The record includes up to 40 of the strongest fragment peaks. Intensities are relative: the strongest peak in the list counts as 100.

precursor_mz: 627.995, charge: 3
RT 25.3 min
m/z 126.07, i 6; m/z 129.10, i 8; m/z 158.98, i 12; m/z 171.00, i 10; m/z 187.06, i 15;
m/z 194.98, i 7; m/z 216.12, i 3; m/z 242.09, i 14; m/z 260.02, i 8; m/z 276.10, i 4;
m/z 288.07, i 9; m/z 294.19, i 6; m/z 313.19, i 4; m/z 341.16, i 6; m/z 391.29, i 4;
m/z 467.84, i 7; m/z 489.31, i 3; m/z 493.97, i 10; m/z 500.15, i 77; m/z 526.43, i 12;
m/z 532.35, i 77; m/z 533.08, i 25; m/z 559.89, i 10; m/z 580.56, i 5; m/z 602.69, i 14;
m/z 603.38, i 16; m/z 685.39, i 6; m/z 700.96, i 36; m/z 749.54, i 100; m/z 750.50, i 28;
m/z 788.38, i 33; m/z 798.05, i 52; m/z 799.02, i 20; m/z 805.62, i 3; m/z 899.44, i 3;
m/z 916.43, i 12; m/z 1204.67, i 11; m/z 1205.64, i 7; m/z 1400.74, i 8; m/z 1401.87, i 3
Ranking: {"DATPPPVPAERPSYKEK": 0.90}
Mods: none
Intensity explained: 66%
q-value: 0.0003
Protein's organism: Mus musculus
Observed mass: 1880.963 Da
Order not fixed by the main ion series: D1-A2, P6-V7, P8-K15, E16-K17
Assigned peaks:
| m/z | ion |
|---|---|
| 129.10 | y1-H2O |
| 158.98 | a2 |
| 187.06 | b2 |
| 260.02 | a3 |
| 276.10 | y2 |
| 288.07 | b3 |
| 467.84 | y12³⁺ |
| 500.15 | y13³⁺ |
| 526.43 | y14-H2O³⁺ |
| 532.35 | y14³⁺ |
| 602.69 | y10²⁺ |
| 700.96 | y12²⁺ |
| 749.54 | y13²⁺ |
| 798.05 | y14²⁺ |
| 1204.67 | y10 |
| 1205.64 | y10 iso1 |
| 1400.74 | y12 |
| 1401.87 | y12 iso1 |

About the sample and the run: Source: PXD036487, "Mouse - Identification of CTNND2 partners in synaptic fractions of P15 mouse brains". Taxonomy: Mus musculus. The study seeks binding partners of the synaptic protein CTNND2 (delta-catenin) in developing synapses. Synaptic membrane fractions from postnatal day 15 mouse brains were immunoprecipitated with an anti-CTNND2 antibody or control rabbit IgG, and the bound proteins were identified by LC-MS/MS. Proteins were proteolysed with trypsin. Instrument: Orbitrap Fusion, HCD. The fragment scans are low resolution (about ±0.5 m/z).